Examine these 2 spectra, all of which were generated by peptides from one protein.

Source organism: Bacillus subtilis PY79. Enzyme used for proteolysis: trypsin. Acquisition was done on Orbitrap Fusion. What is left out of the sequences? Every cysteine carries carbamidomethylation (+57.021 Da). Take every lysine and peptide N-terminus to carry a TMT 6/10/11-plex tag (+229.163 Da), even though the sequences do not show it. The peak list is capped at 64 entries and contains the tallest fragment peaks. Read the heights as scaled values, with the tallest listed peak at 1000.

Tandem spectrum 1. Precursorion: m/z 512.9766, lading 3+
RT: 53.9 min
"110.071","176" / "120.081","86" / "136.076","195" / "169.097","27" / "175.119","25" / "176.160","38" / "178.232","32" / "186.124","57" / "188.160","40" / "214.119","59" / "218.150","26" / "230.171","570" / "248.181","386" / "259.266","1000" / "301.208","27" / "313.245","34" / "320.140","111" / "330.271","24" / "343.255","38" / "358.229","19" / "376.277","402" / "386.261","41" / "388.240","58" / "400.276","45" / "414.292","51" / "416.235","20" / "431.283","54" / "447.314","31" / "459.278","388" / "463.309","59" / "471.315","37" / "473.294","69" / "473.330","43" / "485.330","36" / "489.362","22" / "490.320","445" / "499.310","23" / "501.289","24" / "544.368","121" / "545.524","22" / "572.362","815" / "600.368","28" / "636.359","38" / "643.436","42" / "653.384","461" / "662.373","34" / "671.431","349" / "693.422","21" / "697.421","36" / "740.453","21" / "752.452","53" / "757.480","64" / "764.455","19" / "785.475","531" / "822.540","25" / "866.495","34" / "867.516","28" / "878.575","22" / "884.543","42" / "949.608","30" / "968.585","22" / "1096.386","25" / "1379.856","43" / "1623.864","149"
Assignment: GTALVNVYNK
ID confidence: 99%
Peak identities: 136.08 [immonium Y], 186.12 [int VN-28], 214.12 [int VN], 230.17 [cleaved tag], 376.28 [y1], 388.24 [b2], 431.28 [a3], 459.28 [b3], 473.29 [y2-17], 490.32 [y2], 544.37 [a4], 572.36 [b4], 636.36 [y3-17], 643.44 [a5], 653.38 [y3], 671.43 [b5], 752.45 [y4], 757.48 [a6], 785.48 [b6], 866.50 [y5], 867.52 [b7-17], 884.54 [b7]

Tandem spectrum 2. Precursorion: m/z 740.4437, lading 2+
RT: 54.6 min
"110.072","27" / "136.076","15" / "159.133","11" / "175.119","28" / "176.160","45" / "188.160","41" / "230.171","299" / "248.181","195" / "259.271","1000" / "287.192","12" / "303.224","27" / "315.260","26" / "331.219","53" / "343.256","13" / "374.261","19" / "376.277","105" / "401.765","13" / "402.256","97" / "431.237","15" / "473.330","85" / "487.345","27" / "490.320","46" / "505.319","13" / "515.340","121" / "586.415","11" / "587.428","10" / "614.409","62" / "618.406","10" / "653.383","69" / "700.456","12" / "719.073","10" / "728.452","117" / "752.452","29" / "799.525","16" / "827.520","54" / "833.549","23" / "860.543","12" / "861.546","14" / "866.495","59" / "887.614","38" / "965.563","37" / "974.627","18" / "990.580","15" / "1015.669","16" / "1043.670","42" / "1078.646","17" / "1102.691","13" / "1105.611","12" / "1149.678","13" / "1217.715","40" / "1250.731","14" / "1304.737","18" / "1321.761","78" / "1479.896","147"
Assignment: TALVNVYNK
ID confidence: 90%
Peak identities: 136.08 [immonium Y], 230.17 [cleaved tag], 303.22 [a1], 331.22 [b1], 374.26 [a2], 376.28 [y1], 402.26 [b2], 487.35 [a3], 490.32 [y2], 515.34 [b3], 586.42 [a4], 614.41 [b4], 653.38 [y3], 700.46 [a5], 728.45 [b5], 752.45 [y4], 799.53 [a6], 827.52 [b6], 866.50 [y5], 965.56 [y6], 990.58 [b7], 1078.65 [y7], 1149.68 [y8], 1479.90 [precursor]

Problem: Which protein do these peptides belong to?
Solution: Chaperonin GroEL (groEL, P28598).

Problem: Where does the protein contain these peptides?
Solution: GTALVNVYNK (414-423), TALVNVYNK (415-423).

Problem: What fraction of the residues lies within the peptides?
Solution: 10 of 544 residues covered (2%).